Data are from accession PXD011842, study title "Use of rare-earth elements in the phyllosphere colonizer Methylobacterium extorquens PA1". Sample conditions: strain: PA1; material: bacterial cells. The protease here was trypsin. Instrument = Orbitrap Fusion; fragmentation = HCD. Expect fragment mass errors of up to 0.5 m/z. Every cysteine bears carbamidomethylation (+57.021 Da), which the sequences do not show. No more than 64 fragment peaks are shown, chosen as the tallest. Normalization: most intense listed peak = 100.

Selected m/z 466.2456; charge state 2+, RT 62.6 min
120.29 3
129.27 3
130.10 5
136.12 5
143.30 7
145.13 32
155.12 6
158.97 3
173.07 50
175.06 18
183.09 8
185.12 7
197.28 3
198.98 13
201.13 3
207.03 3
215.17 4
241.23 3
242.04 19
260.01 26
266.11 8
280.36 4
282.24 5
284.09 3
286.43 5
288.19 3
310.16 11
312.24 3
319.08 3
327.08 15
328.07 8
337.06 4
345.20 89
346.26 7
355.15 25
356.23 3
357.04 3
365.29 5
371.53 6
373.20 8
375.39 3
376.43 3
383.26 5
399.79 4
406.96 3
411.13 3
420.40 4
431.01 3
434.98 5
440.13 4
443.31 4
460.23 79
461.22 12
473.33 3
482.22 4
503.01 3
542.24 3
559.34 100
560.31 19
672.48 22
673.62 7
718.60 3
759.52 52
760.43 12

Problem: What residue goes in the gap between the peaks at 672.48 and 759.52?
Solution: Observed 87.04, residue mass 87.03, matched to serine (S).

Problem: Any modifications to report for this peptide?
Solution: Yes, this peptide carries carbamylation on the N-terminus.

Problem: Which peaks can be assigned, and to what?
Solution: y1 = 175.06; y2 = 288.19; y4 = 460.23; y5 = 559.34; y6 = 672.48; y7 = 759.52; b1 = 173.07; b2 = 260.01; b3 = 373.20; y4-NH3 = 443.31; b2-H2O = 242.04; b3-H2O = 355.15; a1 = 145.13; y3 or a3 = 345.20; b3-H2O iso1 = 356.23; y4 iso1 = 461.22; y5 iso1 = 560.31; y6 iso1 = 673.62; y7 iso1 = 760.43

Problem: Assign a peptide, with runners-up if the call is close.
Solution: {"[Carbamyl]-ESLVDGIR": "probable, 90%"}

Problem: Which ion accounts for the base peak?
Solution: The signal at m/z 559.34 is annotated y5: the last 5 residues (VDGIR), charge 1+.

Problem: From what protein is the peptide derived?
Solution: Adenosylhomocysteinase (ahcY, A9VYP7), residues 235 to 242.

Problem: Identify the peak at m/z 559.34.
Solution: The ion at m/z 559.34 is y5, corresponding to the last 5 residues (VDGIR), charge 1+.

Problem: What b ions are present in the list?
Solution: b1, b2 and b3.